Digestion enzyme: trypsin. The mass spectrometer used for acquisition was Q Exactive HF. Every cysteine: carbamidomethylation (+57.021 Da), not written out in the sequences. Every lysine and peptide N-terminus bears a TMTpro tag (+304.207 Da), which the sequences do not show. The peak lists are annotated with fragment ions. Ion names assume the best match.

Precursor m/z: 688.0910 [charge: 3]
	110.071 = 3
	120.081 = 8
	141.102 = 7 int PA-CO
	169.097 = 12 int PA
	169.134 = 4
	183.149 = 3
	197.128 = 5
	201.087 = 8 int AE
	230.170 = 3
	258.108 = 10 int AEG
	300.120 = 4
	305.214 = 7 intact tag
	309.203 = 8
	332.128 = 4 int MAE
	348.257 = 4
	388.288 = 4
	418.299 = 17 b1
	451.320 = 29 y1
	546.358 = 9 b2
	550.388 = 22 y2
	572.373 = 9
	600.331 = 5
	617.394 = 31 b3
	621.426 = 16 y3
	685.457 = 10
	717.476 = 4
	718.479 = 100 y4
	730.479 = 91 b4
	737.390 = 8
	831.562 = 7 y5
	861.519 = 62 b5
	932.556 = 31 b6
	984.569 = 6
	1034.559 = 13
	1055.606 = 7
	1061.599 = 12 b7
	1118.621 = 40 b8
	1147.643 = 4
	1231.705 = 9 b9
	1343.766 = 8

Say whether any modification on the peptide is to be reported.
Negative.

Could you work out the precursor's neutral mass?
That works out to 2061.251 Da: (m/z − 1.00728) × 3.

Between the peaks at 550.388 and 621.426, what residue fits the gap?
For a gap of 71.038, the match is alanine (A), with residue mass 71.037.

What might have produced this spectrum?
1) LQALMAEGLLPAVK	very high

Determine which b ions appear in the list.
b1, b2, b3, b4, b5, b6, b7, b8 and b9.

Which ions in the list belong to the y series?
y1, y2, y3, y4 and y5.